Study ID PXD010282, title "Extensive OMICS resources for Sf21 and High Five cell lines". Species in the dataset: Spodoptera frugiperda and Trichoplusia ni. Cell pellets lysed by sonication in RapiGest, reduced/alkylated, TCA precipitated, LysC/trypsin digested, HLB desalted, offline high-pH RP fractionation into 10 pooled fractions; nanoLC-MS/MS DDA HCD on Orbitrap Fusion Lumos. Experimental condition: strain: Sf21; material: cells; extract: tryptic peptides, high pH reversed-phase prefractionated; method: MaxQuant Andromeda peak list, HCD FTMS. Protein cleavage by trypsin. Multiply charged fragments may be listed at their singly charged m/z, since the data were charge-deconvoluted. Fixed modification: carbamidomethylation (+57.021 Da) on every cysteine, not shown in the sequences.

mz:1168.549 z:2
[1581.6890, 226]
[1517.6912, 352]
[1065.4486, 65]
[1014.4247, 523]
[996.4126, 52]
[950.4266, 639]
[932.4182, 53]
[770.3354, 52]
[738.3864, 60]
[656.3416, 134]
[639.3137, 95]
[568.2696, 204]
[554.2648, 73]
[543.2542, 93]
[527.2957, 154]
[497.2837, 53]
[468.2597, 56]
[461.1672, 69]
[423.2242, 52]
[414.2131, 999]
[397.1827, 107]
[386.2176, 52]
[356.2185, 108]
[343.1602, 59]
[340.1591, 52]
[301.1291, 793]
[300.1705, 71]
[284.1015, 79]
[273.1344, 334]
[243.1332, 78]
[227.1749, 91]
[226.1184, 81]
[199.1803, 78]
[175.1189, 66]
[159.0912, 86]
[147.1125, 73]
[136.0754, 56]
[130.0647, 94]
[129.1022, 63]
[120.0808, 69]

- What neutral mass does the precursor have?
  Computed: 2335.083 Da. Method: (m/z − 1.00728) × 2.

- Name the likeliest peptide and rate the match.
  NWLIEVPQNLDPM(ox)TDMFEK (prob. 98%)

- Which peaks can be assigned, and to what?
  b3+ (414.2131) | b2+ (301.1291) | y8-CH4SO+ (950.4266) | y8+ (1014.4247) | y13-CH4SO+ (1517.6912) | a2+ (273.1344) | y13+ (1581.6890) | internal PQNLD (568.2696) | b4+ (527.2957) | b5+ (656.3416) | internal LIE (356.2185) | b3-NH3+ (397.1827) | b5-NH3+ (639.3137) | internal LI (227.1749) | imm(W) (159.0912) | internal PQ (226.1184) | b2-NH3+ (284.1015) | internal LI-CO (199.1803) | internal IE (243.1332) | y4+ (554.2648) | y1+ (147.1125) | internal WL (300.1705) | imm(F) (120.0808) | internal DPM(ox)T (461.1672) | y9-CH4SO+ (1065.4486) | y1-H2O+ (129.1022) | b6-NH3+ (738.3864) | internal NLD (343.1602) | y3+ (423.2242) | y8-H2O+ (996.4126) | y6+ (770.3354) | internal PQN (340.1591) | a3+ (386.2176)

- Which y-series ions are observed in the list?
  y1, y3, y4, y6, y8 and y13.

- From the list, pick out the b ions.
  b2, b3, b4 and b5.

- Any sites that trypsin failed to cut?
  Zero missed sites.

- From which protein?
  Ribosome biogenesis regulatory protein (SFRICE_007220, A0A2H1VL48, Spodoptera frugiperda), residues 152 to 170; it is shared, with other genes numbering 2.